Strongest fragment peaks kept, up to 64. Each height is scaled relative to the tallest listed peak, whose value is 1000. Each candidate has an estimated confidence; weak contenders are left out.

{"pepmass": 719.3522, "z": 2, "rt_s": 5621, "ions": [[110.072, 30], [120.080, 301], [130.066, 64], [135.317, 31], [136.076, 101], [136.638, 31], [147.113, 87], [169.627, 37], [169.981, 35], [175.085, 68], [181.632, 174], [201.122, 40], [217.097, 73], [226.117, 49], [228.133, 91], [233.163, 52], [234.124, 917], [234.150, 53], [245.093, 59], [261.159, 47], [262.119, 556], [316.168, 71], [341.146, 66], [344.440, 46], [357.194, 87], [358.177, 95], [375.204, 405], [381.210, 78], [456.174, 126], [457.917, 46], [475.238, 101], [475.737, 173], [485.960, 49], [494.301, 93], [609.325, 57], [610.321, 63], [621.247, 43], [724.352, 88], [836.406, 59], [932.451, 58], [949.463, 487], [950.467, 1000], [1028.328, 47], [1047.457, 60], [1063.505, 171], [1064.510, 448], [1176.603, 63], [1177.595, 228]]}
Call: NFLNPQDDLSFK
Assignment confidence: near certain
Modifications: none
Precursor mass error: -2.6 ppm
Order not fixed by the main ion series: N1-F2, P5-Q6, S10-F11
Fragment assignments: 120.080 -> immonium F; 147.113 -> y_1; 201.122 -> int LS; 226.117 -> int PQ; 228.133 -> int LN; 233.163 -> int FL-CO; 234.124 -> a_2; 245.093 -> b_2-NH3; 261.159 -> int FL; 262.119 -> b_2; 341.146 -> int PQD; 357.194 -> b_3-H2O; 358.177 -> b_3-NH3; 375.204 -> b_3; 381.210 -> y_3; 456.174 -> int PQDD; 475.238 -> y_8 2+; 494.301 -> y_4; 609.325 -> y_5; 724.352 -> y_6; 949.463 -> y_8; 1063.505 -> y_9; 1176.603 -> y_10

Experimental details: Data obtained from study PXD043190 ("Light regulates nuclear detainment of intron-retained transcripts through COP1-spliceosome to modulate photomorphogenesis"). The biological source of the sample is Arabidopsis thaliana. Experimental condition: genotype: DCS1 overexpression (YFP tag); treatment: immunoprecipitation bait DCS1 (YFP tag). The digest was prepared with trypsin. Acquisition: HCD on Orbitrap Fusion.